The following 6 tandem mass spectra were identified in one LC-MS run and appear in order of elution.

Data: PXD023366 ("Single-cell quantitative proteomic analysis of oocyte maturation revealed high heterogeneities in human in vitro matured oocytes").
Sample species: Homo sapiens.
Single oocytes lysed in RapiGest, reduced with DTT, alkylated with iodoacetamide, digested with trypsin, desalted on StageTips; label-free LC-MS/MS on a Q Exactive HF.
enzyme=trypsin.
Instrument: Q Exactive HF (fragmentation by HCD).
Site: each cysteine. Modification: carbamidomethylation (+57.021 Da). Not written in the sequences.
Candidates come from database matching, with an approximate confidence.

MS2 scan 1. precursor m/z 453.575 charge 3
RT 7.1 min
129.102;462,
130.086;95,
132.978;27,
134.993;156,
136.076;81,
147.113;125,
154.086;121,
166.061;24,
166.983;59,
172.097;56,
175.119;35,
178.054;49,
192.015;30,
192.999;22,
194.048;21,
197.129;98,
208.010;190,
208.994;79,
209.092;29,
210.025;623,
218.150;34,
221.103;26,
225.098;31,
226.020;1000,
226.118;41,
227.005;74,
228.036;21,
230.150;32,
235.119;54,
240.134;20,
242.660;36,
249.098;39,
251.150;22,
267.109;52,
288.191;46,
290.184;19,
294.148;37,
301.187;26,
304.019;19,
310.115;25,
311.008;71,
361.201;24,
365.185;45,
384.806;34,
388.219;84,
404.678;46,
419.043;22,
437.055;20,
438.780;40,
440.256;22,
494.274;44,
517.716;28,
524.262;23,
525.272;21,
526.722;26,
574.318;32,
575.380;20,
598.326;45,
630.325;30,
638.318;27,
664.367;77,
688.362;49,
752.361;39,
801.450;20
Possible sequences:
* VKEHINSVSAM[+15.9949]K (high)
Modified residues: oxidation on M11
Matched intensity: 25%
Neutral mass: 1357.703 Da
Assignments: 129.102 y1-18; 130.086 y1-17; 147.113 y1; 230.150 y2-64; 294.148 y2; 301.187 y3-64; 361.201 b6(2+); 365.185 y3; 388.219 y4-64; 494.274 b4; 574.318 y6-64; 598.326 y11-64(2+); 630.325 y11(2+); 638.318 y6; 688.362 y7-64; 752.361 y7; 801.450 y8-64

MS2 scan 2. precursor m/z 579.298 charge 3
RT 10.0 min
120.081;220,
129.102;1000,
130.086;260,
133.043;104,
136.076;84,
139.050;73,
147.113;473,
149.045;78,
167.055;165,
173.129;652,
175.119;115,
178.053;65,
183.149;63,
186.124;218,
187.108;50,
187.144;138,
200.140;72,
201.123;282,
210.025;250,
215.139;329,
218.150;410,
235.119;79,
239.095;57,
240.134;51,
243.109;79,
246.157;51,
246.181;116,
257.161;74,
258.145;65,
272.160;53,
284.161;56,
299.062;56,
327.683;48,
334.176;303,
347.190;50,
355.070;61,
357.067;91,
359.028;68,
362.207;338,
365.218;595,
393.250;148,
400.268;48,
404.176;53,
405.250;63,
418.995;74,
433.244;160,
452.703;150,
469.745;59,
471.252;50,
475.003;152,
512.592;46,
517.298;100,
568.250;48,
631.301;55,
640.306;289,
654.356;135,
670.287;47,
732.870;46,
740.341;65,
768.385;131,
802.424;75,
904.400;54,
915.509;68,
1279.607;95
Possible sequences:
* SLAGKPEDFHHGIAEK (very high)
Modified residues: none
Matched intensity: 43%
Neutral mass: 1734.872 Da
Assignments: 120.081 imm(F); 129.102 y1-18; 130.086 y1-17; 147.113 y1; 173.129 a2; 201.123 b2; 257.161 internal AGK; 258.145 y2-18; 272.160 b3; 327.683 y6(2+); 347.190 y3; 469.745 y8(2+); 512.592 y14(3+); 517.298 y5; 631.301 y11-18(2+); 640.306 y11(2+); 654.356 y6; 732.870 y13(2+); 768.385 y14(2+); 1279.607 y11

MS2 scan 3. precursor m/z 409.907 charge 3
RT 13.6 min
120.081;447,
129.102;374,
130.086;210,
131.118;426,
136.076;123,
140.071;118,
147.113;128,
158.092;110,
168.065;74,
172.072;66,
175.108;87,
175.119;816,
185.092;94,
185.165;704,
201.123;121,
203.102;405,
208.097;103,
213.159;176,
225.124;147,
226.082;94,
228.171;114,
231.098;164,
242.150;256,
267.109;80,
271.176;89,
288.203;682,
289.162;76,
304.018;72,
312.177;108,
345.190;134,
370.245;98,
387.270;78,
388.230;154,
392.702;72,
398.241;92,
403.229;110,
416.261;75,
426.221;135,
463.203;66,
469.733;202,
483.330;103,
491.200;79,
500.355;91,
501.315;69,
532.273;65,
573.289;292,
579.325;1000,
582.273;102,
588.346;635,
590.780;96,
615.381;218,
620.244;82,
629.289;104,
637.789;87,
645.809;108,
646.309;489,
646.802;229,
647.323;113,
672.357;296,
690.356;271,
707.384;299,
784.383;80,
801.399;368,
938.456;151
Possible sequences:
* LKQLVNEDLR (very high)
Modified residues: none
Matched intensity: 20%
Neutral mass: 1226.699 Da
Assignments: 158.092 y1-17; 175.119 y1; 271.176 y2-17; 288.203 y2; 370.245 b3; 403.229 y3; 483.330 b4; 532.273 y4; 629.289 y5-17; 646.309 y5

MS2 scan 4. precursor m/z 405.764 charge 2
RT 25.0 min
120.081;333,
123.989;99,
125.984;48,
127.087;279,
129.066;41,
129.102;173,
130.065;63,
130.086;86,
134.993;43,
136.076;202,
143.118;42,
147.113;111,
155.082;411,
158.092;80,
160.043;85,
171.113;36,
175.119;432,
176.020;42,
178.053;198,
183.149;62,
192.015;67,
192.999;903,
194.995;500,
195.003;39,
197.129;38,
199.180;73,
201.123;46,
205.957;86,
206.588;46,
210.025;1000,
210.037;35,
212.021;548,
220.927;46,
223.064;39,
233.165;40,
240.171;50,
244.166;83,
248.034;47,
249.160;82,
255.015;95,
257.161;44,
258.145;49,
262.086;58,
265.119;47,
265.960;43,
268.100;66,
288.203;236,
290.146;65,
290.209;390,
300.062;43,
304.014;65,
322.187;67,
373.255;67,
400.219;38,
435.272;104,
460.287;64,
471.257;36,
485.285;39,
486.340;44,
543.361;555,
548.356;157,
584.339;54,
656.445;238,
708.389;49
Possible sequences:
* GPIGLVVR (very high)
Modified residues: none
Matched intensity: 24%
Neutral mass: 809.513 Da
Assignments: 127.087 a2; 155.082 b2; 158.092 y1-17; 175.119 y1; 240.171 a3; 257.161 y2-17; 373.255 y3; 486.340 y4; 543.361 y5; 656.445 y6

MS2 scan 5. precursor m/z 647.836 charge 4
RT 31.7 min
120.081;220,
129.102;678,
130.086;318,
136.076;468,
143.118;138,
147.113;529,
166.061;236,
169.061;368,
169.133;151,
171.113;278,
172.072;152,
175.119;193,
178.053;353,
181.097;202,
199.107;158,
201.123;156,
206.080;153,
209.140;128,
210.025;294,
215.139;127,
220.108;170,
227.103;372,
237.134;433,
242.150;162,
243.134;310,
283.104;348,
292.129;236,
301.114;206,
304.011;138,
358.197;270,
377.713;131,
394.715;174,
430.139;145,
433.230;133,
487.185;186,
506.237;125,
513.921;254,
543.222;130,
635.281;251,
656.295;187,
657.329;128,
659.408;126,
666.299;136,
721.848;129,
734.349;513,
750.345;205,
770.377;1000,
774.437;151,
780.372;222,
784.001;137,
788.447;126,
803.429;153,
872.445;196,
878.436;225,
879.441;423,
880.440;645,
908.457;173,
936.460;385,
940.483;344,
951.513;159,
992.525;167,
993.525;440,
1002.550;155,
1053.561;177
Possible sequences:
* HKLVSDGQALPEMEIHLQTNAEK (high)
Modified residues: none
Matched intensity: 24%
Neutral mass: 2587.315 Da
Assignments: 129.102 y1-18; 130.086 y1-17; 147.113 y1; 433.230 b8(2+); 513.921 y13(3+); 657.329 y11(2+); 721.848 y12(2+); 770.377 y13(2+); 803.429 y7; 940.483 y8; 1053.561 y9

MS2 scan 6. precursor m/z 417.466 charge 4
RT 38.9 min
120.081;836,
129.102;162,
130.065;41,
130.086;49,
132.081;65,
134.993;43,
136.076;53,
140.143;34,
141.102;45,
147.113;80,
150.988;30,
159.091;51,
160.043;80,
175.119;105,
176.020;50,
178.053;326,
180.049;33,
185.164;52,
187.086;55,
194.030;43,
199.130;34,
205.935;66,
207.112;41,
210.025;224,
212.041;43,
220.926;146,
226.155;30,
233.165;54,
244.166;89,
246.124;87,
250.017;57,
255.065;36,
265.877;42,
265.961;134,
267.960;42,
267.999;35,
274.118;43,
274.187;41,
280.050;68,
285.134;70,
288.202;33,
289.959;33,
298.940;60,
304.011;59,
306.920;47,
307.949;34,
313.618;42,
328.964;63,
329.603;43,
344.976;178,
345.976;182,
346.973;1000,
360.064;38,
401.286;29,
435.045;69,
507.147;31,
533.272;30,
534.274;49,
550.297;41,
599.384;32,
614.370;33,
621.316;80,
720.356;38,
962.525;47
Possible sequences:
* FSWFHSEFLKNPK (high)
Modified residues: none
Matched intensity: 25%
Neutral mass: 1665.835 Da
Assignments: 120.081 imm(F); 129.102 y1-18; 130.086 y1-17; 147.113 y1; 159.091 imm(W); 207.112 a2; 226.155 y2-18; 244.166 y2; 550.297 y9(2+); 599.384 y5; 962.525 y8